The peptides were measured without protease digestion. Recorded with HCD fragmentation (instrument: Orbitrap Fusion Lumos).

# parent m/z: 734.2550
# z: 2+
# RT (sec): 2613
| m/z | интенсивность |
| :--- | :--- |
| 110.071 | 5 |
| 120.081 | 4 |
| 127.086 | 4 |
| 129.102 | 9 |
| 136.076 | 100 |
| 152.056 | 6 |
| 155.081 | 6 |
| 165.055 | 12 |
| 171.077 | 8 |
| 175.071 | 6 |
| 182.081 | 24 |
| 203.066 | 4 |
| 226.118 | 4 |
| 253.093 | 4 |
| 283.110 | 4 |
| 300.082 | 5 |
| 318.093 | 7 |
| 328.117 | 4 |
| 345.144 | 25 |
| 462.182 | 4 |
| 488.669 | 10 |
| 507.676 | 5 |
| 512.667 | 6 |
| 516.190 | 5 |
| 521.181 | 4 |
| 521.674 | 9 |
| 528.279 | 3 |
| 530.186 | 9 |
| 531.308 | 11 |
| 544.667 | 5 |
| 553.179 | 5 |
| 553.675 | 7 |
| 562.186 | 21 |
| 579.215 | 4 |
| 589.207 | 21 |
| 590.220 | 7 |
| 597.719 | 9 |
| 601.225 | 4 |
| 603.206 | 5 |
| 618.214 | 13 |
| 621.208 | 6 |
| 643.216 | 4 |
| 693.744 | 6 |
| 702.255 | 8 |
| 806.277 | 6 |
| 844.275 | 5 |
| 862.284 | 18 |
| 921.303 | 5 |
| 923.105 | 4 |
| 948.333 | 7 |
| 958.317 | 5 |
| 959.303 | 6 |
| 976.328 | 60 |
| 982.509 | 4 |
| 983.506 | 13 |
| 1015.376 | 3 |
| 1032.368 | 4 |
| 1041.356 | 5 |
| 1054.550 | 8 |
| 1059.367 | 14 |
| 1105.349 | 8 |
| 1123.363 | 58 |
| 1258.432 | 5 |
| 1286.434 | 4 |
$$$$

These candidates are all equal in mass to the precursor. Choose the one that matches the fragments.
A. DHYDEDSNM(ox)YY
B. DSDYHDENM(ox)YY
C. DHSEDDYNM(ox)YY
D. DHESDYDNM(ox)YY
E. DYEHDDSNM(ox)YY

The answer is DSDYHDENM(ox)YY, option B. Ion types: b and y; matched: 9 for A, 11 for B, 9 for C, 9 for D and 8 for E.

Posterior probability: 99%
Labelled peaks:
- y1, 182.081
- y2, 345.144
- b2, 203.066
- b3, 318.093
- b5, 618.214
- b7, 862.284
- b8, 976.328
- b8++, 488.669
- b9, 1123.363
- b9++, 562.186
- b10, 1286.434
- b3-H2O, 300.082
- b7-H2O, 844.275
- b8-H2O, 958.317
- b8-NH3, 959.303
- b9-CH4SO, 1059.367
- b9-H2O, 1105.349
- b9-H2O++, 553.179
- b9-NH3++, 553.675
- a2, 175.071
- a5, 590.220
- a8, 948.333
- a10, 1258.432
- p-CH4SO++, 702.255
- HD internal, 253.093
- immonium H, 110.071
- immonium Y, 136.076